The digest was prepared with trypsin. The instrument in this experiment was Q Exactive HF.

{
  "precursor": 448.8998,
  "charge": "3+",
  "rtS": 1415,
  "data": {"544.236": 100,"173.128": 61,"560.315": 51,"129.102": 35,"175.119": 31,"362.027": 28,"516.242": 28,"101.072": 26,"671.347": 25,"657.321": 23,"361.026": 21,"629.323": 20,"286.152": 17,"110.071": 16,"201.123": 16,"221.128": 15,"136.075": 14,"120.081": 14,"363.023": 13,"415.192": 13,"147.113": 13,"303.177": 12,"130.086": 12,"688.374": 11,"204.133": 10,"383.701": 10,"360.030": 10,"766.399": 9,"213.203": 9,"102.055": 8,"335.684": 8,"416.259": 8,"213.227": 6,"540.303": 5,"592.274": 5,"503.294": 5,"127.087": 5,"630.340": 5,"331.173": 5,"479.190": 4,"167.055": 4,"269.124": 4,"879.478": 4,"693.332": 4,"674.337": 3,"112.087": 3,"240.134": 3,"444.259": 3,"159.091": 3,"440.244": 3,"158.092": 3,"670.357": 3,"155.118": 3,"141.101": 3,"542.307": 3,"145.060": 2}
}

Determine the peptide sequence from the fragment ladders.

At charge 3+, a precursor m/z of 448.8998 gives a neutral mass of 1343.678 Da.

y ladder, starting at 19.018 for water plus a proton, read from the C-terminus:
y1 175.119: +156.101 = R
y2 303.177: +128.058 = Q
y3 416.259: +113.082 = L/I
y4 503.294: +87.035 = S
y5 560.315: +57.021 = G
y6 688.374: +128.059 = Q
From the last y ion to the intact peptide (MH+): 656.31 = a gap that this step does not resolve

b series, read from the N-terminus, beginning at a proton (1.007):
b2 286.152: +285.145 = a mass that would fit E + R, or V + W
b3 415.192: +129.040 = E
b4 544.236: +129.044 = E
b5 657.321: +113.085 = L/I

That gives [285.145]EELQGSLQR; these steps do not settle the rest. Read L as L or I.

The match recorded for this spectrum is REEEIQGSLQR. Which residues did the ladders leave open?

RE weighs 285.144, for the gap of 285.145.
Peptide mass: 1343.679 Da (calculated).

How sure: very high
Identified fragments: {"175.119": "y_1", "303.177": "y_2", "416.259": "y_3", "503.294": "y_4", "560.315": "y_5", "688.374": "y_6", "286.152": "b_2", "415.192": "b_3", "544.236": "b_4", "657.321": "b_5", "158.092": "y_1-NH3", "542.307": "y_5-H2O", "670.357": "y_6-H2O", "671.347": "y_6-NH3", "335.684": "y_6-H2O²⁺", "269.124": "b_2-NH3", "516.242": "a_4", "629.323": "a_5", "145.060": "int(GS)", "173.128": "int(SL-CO)", "201.123": "int(SL)", "101.072": "Q immonium", "102.055": "E immonium", "112.087": "R-NH3 immonium"}